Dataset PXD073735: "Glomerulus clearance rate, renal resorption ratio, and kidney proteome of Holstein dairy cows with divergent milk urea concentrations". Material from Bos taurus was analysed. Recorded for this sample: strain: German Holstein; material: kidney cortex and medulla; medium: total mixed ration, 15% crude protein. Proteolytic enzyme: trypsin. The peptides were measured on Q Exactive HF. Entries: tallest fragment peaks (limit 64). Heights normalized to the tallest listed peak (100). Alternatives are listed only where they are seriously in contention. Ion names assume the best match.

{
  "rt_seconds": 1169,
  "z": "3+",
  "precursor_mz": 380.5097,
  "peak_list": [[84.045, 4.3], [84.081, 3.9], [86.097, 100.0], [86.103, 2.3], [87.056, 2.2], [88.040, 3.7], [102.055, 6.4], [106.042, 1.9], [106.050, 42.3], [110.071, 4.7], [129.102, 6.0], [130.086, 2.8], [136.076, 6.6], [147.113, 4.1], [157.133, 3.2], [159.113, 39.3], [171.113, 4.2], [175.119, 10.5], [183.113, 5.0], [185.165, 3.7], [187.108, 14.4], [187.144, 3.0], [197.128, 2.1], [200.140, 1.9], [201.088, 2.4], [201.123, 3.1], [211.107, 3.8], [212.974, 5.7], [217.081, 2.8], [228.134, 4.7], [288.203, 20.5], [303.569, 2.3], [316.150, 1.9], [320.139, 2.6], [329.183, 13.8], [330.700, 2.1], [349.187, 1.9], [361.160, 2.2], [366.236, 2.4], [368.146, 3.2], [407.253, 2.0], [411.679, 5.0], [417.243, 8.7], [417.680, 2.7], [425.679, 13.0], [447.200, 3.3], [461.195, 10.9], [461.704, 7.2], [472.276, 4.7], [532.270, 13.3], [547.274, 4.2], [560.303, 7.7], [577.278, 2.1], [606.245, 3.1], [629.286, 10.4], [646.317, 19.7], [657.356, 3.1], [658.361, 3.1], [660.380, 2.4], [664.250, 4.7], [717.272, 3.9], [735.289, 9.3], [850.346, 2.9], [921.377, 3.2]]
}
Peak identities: 106.050 -> y1+ +S, 187.108 -> b2+ +SV, 316.150 -> b3+ +E, 361.160 -> b6++ +MHH, 850.346 -> b7+ +E, 425.679 -> b7++, 921.377 -> b8+ +A, 461.195 -> b8++, 88.040 -> y1-H2O+, 201.123 -> y2-H2O+, 159.113 -> a2+, 201.088 -> int. EA, 84.045 -> imm. E-H2O, 86.097 -> imm. L/I, 102.055 -> imm. E, 110.071 -> imm. H
ID: SVEMHHEALS
Probability correct: 98%
Other possibilities: -
Elemental formula: C47H74N14O17S; Calculated mass: 1138.5077 Da; Observed mass: 1138.507 Da; Stretches of unproven order: S1-V2, M4-H6